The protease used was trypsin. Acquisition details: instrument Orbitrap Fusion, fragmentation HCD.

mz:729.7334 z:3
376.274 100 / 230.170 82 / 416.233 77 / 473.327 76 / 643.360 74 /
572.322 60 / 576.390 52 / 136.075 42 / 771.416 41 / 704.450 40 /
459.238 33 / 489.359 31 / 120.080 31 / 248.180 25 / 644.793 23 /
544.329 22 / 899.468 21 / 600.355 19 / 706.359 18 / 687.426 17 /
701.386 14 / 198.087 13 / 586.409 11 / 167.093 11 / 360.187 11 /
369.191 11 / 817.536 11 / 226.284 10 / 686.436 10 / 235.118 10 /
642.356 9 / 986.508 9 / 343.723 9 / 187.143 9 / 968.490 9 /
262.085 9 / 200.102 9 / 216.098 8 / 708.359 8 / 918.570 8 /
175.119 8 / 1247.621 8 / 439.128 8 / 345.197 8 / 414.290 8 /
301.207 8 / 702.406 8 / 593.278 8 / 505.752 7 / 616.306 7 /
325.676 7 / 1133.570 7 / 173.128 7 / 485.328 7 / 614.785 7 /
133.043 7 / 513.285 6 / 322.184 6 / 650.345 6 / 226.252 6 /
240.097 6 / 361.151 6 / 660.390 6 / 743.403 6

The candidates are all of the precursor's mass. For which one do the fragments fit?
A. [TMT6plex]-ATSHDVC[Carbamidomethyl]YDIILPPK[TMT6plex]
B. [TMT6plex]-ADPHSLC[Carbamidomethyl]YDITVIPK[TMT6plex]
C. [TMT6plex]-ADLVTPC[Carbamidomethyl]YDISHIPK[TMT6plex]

The peptide is [TMT6plex]-ADPHSLC[Carbamidomethyl]YDITVIPK[TMT6plex] (B). For the b and y ions, the match counts are 3 for A, 11 for B and 6 for C.

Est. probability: 99%
What each peak is: 133.043 (immonium C(cam)), 136.075 (immonium Y), 230.170 (intact tag), 301.207 (b_1), 325.676 (b_4++), 360.187 (b_5-H2O++), 361.151 (int SLC[Carbamidomethyl]), 369.191 (b_5++), 376.274 (y_1), 416.233 (b_2), 439.128 (int C[Carbamidomethyl]YD), 473.327 (y_2), 505.752 (b_7++), 513.285 (b_3), 586.409 (y_3), 644.793 (b_9++), 650.345 (b_4)